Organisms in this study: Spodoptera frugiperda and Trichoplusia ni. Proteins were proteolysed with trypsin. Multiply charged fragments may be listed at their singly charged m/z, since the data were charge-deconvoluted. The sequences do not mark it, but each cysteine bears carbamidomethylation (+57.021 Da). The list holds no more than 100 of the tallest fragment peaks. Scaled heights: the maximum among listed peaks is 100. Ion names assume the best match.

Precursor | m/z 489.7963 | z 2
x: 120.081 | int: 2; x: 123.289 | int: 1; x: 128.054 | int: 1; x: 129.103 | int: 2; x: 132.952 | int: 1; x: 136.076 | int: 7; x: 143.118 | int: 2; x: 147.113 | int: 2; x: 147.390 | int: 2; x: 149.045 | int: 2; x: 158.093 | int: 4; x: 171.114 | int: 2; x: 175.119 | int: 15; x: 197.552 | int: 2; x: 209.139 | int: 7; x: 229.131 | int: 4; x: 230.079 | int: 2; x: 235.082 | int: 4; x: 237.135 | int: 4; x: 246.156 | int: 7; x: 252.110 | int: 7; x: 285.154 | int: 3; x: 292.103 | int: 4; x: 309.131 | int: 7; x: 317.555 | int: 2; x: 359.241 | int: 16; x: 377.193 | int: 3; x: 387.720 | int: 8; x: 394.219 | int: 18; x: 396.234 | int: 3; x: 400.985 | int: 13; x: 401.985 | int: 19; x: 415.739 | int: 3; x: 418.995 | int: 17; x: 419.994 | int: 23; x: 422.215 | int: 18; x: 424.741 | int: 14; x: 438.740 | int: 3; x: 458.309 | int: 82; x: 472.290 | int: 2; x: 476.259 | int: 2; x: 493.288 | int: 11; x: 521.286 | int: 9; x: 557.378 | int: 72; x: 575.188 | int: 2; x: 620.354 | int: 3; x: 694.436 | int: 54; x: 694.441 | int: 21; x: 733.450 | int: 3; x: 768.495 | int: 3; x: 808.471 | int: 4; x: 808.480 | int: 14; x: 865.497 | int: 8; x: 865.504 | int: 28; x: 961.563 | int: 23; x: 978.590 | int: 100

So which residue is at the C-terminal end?
Arginine [R].

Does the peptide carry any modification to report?
None to report.

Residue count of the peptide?
9 residues.

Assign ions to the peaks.
978.590	precursor
458.309	y4
557.378	y5
694.436	y6
394.219	a4
422.215	b4
359.241	y3
175.119	y1
424.741	y8-NH3^2
808.480	y7
493.288	a5
521.286	b5
865.497	y8
252.110	int(NH)
246.156	y2
309.131	int(GNH)
209.139	int(HV-CO)
237.135	int(HV)
229.131	y2-NH3
158.093	y1-NH3
620.354	b6
396.234	y7-NH3^2
285.154	b3
171.114	b2
143.118	a2

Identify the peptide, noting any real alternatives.
LGNHVVIAR (prob. 99%)

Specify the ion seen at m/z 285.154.
The ion observed at m/z 285.154 is b3. It represents the first 3 residues (LGN), charge 1+.

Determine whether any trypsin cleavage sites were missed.
The peptide contains none.